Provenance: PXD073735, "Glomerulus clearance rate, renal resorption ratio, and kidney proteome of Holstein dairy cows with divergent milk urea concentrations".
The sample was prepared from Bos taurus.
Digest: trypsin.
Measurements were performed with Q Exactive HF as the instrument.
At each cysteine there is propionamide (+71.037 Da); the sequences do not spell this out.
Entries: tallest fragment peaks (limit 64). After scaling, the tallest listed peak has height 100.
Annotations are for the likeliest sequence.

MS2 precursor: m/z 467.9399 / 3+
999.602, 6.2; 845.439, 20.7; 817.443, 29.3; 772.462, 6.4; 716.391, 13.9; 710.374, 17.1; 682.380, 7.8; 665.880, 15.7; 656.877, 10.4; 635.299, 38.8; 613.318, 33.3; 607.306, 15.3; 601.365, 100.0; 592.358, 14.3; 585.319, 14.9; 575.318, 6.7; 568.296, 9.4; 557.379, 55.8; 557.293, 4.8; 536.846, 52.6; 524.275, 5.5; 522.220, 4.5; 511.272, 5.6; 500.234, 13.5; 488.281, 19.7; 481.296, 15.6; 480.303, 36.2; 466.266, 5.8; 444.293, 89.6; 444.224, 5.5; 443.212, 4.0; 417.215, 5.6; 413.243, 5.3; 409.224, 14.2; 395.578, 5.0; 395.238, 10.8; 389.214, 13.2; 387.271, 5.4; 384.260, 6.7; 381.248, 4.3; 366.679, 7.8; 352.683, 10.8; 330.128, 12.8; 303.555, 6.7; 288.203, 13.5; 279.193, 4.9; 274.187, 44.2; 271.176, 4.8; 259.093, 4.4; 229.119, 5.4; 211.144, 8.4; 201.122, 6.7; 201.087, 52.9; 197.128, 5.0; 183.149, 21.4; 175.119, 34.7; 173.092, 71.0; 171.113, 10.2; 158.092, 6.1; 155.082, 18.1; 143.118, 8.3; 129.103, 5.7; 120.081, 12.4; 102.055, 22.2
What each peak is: nothing assigned
Candidate: unidentified
Measured neutral mass: 1400.798 Da